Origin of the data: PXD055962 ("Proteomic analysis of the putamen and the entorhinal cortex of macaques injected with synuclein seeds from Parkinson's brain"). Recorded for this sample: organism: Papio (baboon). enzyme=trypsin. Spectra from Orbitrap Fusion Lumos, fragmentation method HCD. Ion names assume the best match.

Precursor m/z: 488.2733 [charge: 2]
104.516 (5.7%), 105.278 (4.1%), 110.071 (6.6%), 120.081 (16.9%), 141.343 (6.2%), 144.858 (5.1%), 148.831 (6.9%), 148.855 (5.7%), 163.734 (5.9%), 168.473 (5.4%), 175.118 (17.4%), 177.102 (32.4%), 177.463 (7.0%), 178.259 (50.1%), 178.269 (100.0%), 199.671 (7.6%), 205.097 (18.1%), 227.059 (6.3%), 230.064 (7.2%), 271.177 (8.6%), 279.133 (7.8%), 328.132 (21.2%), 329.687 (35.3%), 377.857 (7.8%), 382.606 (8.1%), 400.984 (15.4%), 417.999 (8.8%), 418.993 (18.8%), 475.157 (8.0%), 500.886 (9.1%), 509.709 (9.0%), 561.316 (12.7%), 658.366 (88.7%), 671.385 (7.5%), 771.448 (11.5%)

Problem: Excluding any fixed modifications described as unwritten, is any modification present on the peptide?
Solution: Modifications to report: none.

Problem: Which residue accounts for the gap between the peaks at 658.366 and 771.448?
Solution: The residue mass of leucine or isoleucine (L/I) is 113.084, which matches the gap of 113.082.

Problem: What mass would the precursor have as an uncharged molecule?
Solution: (m/z − 1.00728) × 2 = 974.532 Da.

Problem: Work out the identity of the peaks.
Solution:
ion	m/z
y5	658.366
y5++	329.687
a2	177.102
b2	205.097
y1	175.118
imm F	120.081
y4	561.316
y6	771.448
y2-NH3	271.177

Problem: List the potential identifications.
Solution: GFLPSWLR
Conf.: 99%
Other possibilities: nothing close

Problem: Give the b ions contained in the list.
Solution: b2.

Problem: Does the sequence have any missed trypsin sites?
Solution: No missed sites.